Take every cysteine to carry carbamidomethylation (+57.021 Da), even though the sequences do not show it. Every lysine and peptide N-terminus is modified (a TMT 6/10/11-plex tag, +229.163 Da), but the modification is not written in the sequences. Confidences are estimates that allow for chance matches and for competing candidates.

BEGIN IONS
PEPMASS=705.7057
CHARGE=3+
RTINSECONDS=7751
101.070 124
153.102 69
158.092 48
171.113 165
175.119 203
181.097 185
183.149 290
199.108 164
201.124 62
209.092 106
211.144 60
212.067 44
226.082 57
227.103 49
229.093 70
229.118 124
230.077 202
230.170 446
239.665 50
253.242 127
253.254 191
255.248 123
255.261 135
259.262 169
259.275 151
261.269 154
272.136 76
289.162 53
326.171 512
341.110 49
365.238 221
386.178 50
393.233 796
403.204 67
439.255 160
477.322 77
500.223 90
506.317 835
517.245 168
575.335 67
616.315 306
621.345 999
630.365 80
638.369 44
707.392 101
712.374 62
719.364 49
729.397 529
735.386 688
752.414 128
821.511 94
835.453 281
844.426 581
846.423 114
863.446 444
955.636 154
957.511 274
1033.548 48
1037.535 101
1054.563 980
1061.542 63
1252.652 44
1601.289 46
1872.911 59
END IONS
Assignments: 101.070 Imm-Q, 158.092 y1-NH3, 171.113 int(PT-CO), 175.119 y1, 181.097 int(PT-H2O), 183.149 int(PI-CO), 199.108 int(PT), 201.124 int(IN(deam)-CO), 211.144 int(PI), 229.093 int(NN), 229.118 int(IN(deam)), 230.077 int(N(deam)N), 230.170 intact tag, 272.136 y2-NH3, 289.162 y2, 326.171 int(PID), 365.238 a1, 386.178 y3-NH3, 393.233 b1, 403.204 y3, 439.255 int(PIDI), 500.223 y4-NH3, 506.317 b2, 517.245 y4, 616.315 y5, 621.345 b3, 707.392 a4, 712.374 y6-NH3, 729.397 y6, 735.386 b4, 835.453 a5, 844.426 y7, 846.423 b5-NH3, 863.446 b5, 957.511 y8, 1033.548 a7, 1037.535 y9-NH3, 1054.563 y9, 1061.542 b7, 1252.652 y11
Top candidate: YIN(deam)NQPTPIDIVNNNR
ID confidence: 98%
Modifications: deamidation on N3 | Elemental formula: C89[13C]4H148N25[15N]O30 | Theoretical neutral mass: 2114.0959 Da | Precursor error: -0.3 ppm | Protein's organism: Mytilus galloprovincialis | Order taken from the database: P6-T7

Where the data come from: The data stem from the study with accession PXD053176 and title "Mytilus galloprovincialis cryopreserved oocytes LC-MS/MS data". Biological source: Mytilus galloprovincialis. The study tests how two cryoprotectants, dimethyl sulfoxide and ethylene glycol, affect Mediterranean mussel oocytes, either alone with flash freezing or followed by monitored slow freezing, against seawater controls. Oocytes from four females were split into five treatments. The 20 samples were TMT-labelled and pooled, so each run holds a mix of conditions. The protease used was trypsin. Spectra were acquired on LTQ Orbitrap Elite.